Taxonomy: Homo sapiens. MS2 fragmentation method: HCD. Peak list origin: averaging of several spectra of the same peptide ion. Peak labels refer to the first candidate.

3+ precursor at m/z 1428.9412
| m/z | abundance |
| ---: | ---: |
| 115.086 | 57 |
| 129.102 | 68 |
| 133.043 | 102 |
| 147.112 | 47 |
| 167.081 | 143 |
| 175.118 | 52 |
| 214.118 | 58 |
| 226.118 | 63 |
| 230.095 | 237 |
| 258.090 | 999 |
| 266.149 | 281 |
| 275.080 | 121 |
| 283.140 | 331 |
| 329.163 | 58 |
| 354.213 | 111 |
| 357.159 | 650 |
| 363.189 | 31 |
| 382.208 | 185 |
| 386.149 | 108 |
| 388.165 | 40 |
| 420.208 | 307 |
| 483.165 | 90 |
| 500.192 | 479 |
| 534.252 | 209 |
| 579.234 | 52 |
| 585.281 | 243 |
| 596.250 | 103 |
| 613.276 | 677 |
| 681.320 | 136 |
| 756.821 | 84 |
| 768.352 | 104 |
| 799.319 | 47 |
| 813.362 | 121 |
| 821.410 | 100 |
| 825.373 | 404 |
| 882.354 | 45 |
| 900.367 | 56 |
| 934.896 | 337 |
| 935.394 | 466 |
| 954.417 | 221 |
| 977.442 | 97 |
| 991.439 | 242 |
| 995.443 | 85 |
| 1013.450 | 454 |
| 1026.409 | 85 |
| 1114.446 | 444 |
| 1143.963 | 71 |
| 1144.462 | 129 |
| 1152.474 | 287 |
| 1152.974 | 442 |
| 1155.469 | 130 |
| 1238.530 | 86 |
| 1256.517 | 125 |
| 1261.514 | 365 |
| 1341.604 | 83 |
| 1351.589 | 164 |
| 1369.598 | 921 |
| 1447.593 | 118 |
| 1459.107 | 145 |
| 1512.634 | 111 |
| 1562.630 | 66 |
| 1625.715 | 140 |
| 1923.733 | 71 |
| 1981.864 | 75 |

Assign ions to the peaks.
129.102 → y1-H2O
133.043 → immonium C(cam)
147.112 → y1
214.118 → int(NV)
226.118 → int(PGA)
230.095 → a2
258.090 → b2
275.080 → int(C(cam)N)
283.140 → int(PAN)
329.163 → a3
357.159 → b3
363.189 → y3
382.208 → int(PANV)
386.149 → int(PGAC(cam))
388.165 → int(C(cam)NI)
420.208 → y4
500.192 → int(PGAC(cam)N)
534.252 → y5
579.234 → int(PPSC(cam)H)
613.276 → int(PGAC(cam)NI)
681.320 → y6
768.352 → y7
825.373 → y8
934.896 → b17++
935.394 → b8
954.417 → y9
991.439 → b18++
1114.446 → y10
1143.963 → y20-NH3++
1144.462 → y20-NH3++ isotope
1152.474 → y20++
1152.974 → y20++ isotope
1155.469 → b10
1256.517 → b11
1261.514 → y11
1341.604 → a12
1351.589 → b12-H2O
1369.598 → b12
1447.593 → y12
1981.864 → b18

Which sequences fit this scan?
PC(cam)VPPSC(cam)HGYTLPGAC(cam)NIPANVSNC(cam)NWFC(cam)EGSFNGSEK
Estimated probability: 99%

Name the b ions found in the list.
b2, b3, b8, b10, b11, b12, b17 and b18.

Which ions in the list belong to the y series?
y1, y3, y4, y5, y6, y7, y8, y9, y10, y11, y12 and y20.

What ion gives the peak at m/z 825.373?
m/z 825.373 is due to y8, that is, the last 8 residues (GSFNGSEK), charge 1+.

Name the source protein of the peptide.
Keratin, type I cuticular Ha4 (KRT34, O76011), residues 20 to 57 (shared; other genes: 1).